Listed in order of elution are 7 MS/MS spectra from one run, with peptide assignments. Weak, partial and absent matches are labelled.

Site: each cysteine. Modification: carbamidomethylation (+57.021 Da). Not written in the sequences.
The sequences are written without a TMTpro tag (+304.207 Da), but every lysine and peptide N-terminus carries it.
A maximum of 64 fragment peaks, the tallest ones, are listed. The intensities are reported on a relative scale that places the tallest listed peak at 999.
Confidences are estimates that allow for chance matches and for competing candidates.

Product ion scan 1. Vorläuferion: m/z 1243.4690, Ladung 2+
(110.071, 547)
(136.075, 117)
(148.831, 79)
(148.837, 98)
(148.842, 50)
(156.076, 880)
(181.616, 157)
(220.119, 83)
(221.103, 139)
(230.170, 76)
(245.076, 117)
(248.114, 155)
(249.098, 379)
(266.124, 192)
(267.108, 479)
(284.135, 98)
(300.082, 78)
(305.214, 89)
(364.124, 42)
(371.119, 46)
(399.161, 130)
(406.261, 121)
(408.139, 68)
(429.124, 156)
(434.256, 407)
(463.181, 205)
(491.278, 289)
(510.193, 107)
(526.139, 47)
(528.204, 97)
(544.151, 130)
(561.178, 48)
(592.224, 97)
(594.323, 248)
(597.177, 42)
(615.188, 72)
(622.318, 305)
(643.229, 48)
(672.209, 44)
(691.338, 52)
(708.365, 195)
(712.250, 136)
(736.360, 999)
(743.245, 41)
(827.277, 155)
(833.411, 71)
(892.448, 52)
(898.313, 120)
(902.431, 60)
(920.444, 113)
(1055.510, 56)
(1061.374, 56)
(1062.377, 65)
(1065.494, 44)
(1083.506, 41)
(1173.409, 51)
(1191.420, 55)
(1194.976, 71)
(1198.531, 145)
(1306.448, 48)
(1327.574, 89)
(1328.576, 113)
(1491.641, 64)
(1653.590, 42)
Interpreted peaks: y1 +H at 156.076, y2 +Q at 284.135, y3 +D at 399.161, y4 +E at 528.204, y5 +D at 643.229, b1 +E at 434.256, b2 +G at 491.278, b3 +M at 622.318, b4 +N at 736.360, b5 +P at 833.411, b6 +S at 920.444, b7 +Y at 1083.506, b8 +D at 1198.531, b9 +E at 1327.574, y2-H2O at 266.124, y2-NH3 at 267.108, y4-H2O at 510.193, y6-H3PO4 at 712.250, y8-H3PO4 at 898.313, y9-H3PO4 at 1061.374, b6-H2O at 902.431, b7-H2O at 1065.494, a1 at 406.261, a3 at 594.323, a4 at 708.365, a6 at 892.448, a7 at 1055.510, int. DE at 245.076, int. YDE at 408.139, int. PSYD at 463.181, int. PSYDE at 592.224, imm. H at 110.071, imm. Y at 136.075, whole tag at 305.214, y9-H3PO4 isotope at 1062.377, b9 isotope at 1328.576
Peptide candidates:
1) EGMNPSYDEYADS[+79.9663]DEDQH - very strong, 99%
Explained intensity: 74%
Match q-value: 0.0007
Termini: one end was not made by the enzyme

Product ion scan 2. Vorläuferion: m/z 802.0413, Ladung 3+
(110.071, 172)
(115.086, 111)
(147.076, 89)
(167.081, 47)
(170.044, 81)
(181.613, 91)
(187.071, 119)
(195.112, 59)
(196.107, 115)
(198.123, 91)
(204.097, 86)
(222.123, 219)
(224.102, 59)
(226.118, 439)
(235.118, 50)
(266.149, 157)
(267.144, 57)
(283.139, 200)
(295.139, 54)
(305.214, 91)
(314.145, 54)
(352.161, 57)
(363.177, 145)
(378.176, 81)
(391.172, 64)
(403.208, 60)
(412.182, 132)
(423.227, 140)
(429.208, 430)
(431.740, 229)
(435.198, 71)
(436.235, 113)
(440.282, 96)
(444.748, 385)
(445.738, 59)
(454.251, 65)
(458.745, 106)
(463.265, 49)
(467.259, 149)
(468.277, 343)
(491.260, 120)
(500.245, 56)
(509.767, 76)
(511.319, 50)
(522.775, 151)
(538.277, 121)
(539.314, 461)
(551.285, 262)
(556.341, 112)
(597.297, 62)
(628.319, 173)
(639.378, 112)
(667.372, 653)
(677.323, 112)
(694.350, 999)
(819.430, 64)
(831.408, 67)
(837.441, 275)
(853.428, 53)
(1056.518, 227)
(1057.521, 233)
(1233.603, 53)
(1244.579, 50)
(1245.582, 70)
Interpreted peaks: y1 +Q at 147.076, y2 +G at 204.097, y4 +PQ at 429.208, y5 +A at 500.245, y6 +P at 597.297, y7 +P at 694.350, y8 +H at 831.408, y10 +PQ at 1056.518, y12 +GM at 1244.579, b1 +Y at 468.277, b2 +A at 539.314, b3 +Q at 667.372, y2-NH3 at 187.071, y3-H2O at 314.145, y4-NH3 at 412.182, y7-NH3 at 677.323, b5-H3PO4 at 837.441, a1 at 440.282, a2 at 511.319, a3 at 639.378, int. PP at 195.112, int. PQ-CO at 198.123, int. PQ at 226.118, int. HP at 235.118, int. PPA at 266.149, int. PQG at 283.139, int. PQH at 363.177, int. HPPA at 403.208, int. PPAPQ at 491.260, int. PQHPPA at 628.319, imm. H at 110.071, whole tag at 305.214, y10 isotope at 1057.521, y12 isotope at 1245.582
Peptide candidates:
1) YAQTS[+79.9663]PQGMPQHPPAPQGQ - strong, 90%
2) YAQT[+79.9663]SPQGMPQHPPAPQGQ - very weak, 10%
The site of the modification is ambiguous.
Explained intensity: 66%
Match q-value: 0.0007
Termini: one end was not made by the enzyme

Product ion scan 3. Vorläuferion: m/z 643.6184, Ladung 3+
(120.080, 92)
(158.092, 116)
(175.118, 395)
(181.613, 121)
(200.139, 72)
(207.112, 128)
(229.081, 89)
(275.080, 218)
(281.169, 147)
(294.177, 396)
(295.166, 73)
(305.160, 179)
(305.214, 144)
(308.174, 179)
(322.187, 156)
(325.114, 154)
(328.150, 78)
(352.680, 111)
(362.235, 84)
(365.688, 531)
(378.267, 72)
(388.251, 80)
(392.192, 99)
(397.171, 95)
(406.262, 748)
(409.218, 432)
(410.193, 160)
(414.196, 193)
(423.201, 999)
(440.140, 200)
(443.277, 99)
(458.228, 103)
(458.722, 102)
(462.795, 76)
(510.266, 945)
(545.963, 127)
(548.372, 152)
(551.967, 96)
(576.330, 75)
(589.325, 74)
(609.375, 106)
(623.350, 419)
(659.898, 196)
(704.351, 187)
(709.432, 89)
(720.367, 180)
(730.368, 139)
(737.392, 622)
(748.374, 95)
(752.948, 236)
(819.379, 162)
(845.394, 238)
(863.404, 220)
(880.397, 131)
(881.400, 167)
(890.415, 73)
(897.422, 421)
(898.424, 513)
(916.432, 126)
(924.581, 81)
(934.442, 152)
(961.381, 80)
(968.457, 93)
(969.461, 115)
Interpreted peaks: y1 +R at 175.118, y2 +F at 322.187, y3 +S at 409.218, y4 +T at 510.266, y5 +L at 623.350, y6 +N at 737.392, y7 +C at 897.422, y8 +A at 968.457, b1 +T at 406.262, b6 at 961.381, y1-NH3 at 158.092, y2-NH3 at 305.160, y3-NH3 at 392.192, y6-NH3 at 720.367, y7-NH3 at 880.397, b3-H3PO4 at 576.330, b5-H3PO4 at 748.374, b6-H3PO4 at 863.404, b7-H3PO4 at 934.442, a1 at 378.267, int. CN at 275.080, imm. F at 120.080, whole tag at 305.214
Peptide candidates:
1) TTS[+79.9663]GDDACNLTSFR - moderate, 65%
2) TT[+79.9663]SGDDACNLTSFR - very weak, 30%
The site of the modification is ambiguous.

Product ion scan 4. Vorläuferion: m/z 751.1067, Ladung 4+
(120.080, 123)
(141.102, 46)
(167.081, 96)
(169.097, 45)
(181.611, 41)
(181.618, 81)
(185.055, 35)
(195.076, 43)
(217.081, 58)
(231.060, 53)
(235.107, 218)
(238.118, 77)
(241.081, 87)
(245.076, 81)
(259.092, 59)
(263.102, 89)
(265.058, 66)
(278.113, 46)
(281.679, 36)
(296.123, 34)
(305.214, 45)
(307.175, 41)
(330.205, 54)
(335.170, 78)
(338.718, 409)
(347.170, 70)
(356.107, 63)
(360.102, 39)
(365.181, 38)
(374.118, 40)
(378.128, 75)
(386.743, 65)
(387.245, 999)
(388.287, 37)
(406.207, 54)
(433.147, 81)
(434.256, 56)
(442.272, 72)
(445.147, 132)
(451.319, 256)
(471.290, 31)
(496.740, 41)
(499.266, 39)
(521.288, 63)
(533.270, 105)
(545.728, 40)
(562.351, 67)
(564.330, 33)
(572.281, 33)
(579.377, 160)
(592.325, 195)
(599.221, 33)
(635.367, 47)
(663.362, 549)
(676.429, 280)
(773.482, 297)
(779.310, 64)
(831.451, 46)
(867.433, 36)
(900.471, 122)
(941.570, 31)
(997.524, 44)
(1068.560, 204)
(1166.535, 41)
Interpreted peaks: y1 +K at 451.319, y2 +Q at 579.377, y3 +P at 676.429, y3++ at 338.718, y4 +P at 773.482, y4++ at 387.245, y6 +PA at 941.570, y6++ at 471.290, b1 +E at 434.256, b2 +S at 521.288, b3 +A at 592.325, b4 +A at 663.362, b6 +PA at 831.451, b9 +S[+79.9663]PA at 1166.535, y2-NH3 at 562.351, y2-NH3++ at 281.679, y3-NH3++ at 330.205, b7-H3PO4 at 900.471, b8-H3PO4 at 997.524, b9-H3PO4 at 1068.560, a3 at 564.330, a4 at 635.367, int. AP-CO at 141.102, int. AP at 169.097, int. S[+79.9663]P at 265.058, int. PAS[+79.9663]P at 433.147, whole tag at 305.214
Peptide candidates:
1) ESAAPAS[+79.9663]PAPS[+79.9663]PAPS[+79.9663]PTPAPPQK - weak, 45%
2) ESAAPAS[+79.9663]PAPS[+79.9663]PAPSPT[+79.9663]PAPPQK - very weak, 30%
3) ESAAPAS[+79.9663]PAPSPAPS[+79.9663]PT[+79.9663]PAPPQK - very weak, 25%
The site of the modification is ambiguous.

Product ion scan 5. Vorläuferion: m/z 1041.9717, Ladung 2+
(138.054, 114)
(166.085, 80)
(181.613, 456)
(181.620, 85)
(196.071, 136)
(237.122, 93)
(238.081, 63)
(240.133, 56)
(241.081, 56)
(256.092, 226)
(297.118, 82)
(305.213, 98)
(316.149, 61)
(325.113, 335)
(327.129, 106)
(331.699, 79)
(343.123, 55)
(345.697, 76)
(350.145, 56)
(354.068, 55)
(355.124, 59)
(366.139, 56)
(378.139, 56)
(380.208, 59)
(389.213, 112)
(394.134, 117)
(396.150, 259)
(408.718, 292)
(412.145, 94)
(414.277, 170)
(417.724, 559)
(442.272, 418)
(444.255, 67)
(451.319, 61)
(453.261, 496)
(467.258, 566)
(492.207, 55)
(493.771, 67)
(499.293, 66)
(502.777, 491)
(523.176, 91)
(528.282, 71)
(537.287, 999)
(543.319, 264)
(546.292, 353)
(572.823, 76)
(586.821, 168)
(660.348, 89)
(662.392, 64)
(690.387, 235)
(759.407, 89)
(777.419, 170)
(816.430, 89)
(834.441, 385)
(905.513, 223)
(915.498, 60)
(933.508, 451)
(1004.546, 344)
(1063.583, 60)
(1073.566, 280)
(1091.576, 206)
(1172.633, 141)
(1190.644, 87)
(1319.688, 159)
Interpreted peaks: y1 +F at 166.085, y2 +A at 237.122, b1 +H at 442.272, b2 +T at 543.319, b3 +F at 690.387, b4 +S at 777.419, b5 +G at 834.441, b6 +V at 933.508, b7 +A at 1004.546, b8 +S at 1091.576, b8++ at 546.292, b9 +V at 1190.644, b10 +E at 1319.688, b10++ at 660.348, y5-H3PO4 at 492.207, b4-H2O at 759.407, b5-H2O at 816.430, b6-H2O at 915.498, b8-H2O at 1073.566, b8-H2O++ at 537.287, b9-H2O at 1172.633, b9-H2O++ at 586.821, a1 at 414.277, a3 at 662.392, a6 at 905.513, a8 at 1063.583, int. SVE at 316.149, int. S[+79.9663]GE at 354.068, whole tag at 305.213
Peptide candidates:
1) HTFSGVASVESSS[+79.9663]GEAF - weak, 40%
2) HTFSGVASVESS[+79.9663]SGEAF - very weak, 30%
3) HTFSGVASVES[+79.9663]SSGEAF - very weak, 30%
The site of the modification is ambiguous.

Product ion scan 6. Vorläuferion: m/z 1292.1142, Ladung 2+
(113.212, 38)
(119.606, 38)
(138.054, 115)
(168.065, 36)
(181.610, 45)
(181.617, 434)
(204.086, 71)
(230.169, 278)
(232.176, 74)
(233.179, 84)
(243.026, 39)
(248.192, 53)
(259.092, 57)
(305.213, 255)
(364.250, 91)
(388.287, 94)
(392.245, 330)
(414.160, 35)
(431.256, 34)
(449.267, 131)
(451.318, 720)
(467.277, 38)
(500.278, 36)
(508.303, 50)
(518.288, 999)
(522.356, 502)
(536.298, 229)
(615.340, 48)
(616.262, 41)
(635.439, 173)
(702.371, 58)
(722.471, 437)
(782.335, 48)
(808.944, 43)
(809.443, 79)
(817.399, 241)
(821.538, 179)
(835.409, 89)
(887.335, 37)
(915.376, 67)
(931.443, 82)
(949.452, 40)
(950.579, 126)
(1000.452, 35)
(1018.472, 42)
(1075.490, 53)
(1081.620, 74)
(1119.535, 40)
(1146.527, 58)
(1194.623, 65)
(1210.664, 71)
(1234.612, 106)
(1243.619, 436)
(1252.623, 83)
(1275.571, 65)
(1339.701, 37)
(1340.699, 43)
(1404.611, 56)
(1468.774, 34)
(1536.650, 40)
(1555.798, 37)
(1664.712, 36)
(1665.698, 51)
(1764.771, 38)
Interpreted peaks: y1 +K at 451.318, y2 +A at 522.356, y3 +L at 635.439, y4 +S at 722.471, y5 +V at 821.538, y6 +E at 950.579, y7 +M at 1081.620, y8 +E at 1210.664, y9 +E at 1339.701, b1 +S at 392.245, b2 +G at 449.267, b3 +S[+79.9663] at 616.262, b6 +PSD at 915.376, b2-H2O at 431.256, b3-H3PO4 at 518.288, b4-H3PO4 at 615.340, b5-H3PO4 at 702.371, b5-H2O at 782.335, b6-H3PO4 at 817.399, b7-H3PO4 at 931.443, b8-H3PO4 at 1018.472, b9-H3PO4 at 1075.490, b10-H3PO4 at 1146.527, b11-H3PO4 at 1275.571, b12-H3PO4 at 1404.611, a1 at 364.250, int. EE at 259.092, int. PSDN at 414.160, whole tag at 305.213, y9 isotope at 1340.699
Peptide candidates:
1) SGS[+79.9663]PSDNSGAEEMEVSLAK - strong, 90%
2) SGSPSDNS[+79.9663]GAEEMEVSLAK - very weak, 5%
The site of the modification is ambiguous.
Explained intensity: 63%

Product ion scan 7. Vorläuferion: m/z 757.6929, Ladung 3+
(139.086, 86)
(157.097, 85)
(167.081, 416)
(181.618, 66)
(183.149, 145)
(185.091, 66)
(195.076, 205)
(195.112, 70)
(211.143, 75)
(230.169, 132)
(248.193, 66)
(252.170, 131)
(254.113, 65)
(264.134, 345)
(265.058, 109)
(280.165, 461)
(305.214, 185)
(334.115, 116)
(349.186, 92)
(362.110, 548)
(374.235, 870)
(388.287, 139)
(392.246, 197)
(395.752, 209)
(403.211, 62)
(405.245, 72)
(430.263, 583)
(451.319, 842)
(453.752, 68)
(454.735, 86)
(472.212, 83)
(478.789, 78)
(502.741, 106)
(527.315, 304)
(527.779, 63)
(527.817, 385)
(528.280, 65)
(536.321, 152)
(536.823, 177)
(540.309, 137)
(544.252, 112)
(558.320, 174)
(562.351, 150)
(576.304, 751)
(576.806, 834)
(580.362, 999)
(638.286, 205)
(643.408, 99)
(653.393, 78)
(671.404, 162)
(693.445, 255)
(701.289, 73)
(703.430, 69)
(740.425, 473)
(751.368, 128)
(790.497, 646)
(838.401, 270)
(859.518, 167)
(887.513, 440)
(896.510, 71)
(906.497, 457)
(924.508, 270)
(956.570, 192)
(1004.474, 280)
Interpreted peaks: y1 +K at 451.319, y2 +E at 580.362, y3 +L at 693.445, y4 +P at 790.497, y4++ at 395.752, y6++ +PS[+79.9663] at 527.779, y7++ +P at 576.304, b1 +S[+79.9663] at 472.212, y2-H2O at 562.351, y5-H3PO4 at 859.518, y5-H3PO4++ at 430.263, y6-H3PO4 at 956.570, y6-H3PO4++ at 478.789, y7-H3PO4++ at 527.315, b3-H3PO4 at 558.320, b3-H2O at 638.286, b4-H3PO4 at 671.404, b4-H2O at 751.368, b5-H3PO4 at 838.401, int. PS-CO at 157.097, int. PS-H2O at 167.081, int. PL-CO at 183.149, int. PS at 185.091, int. PP at 195.112, int. PL at 211.143, int. S[+79.9663]P at 265.058, int. PPS[+79.9663] at 362.110, int. PPS[+79.9663]PLE at 701.289, whole tag at 305.214, y7-H3PO4++ isotope at 527.817, y6++ isotope at 528.280, y7++ isotope at 576.806
Peptide candidates:
1) S[+79.9663]PSLS[+79.9663]PSPPS[+79.9663]PLEK - strong, 90%
Explained intensity: 60%

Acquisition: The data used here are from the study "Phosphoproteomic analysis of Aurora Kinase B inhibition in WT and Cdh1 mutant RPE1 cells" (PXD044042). Organism of origin: Homo sapiens. Sample conditions: strain: RPE1; material: cells; tmt mix: wild type and Cdh1 mutant, barasertib and untreated. Cleaved with trypsin. The instrument in this experiment was Orbitrap Eclipse; ions were fragmented by HCD.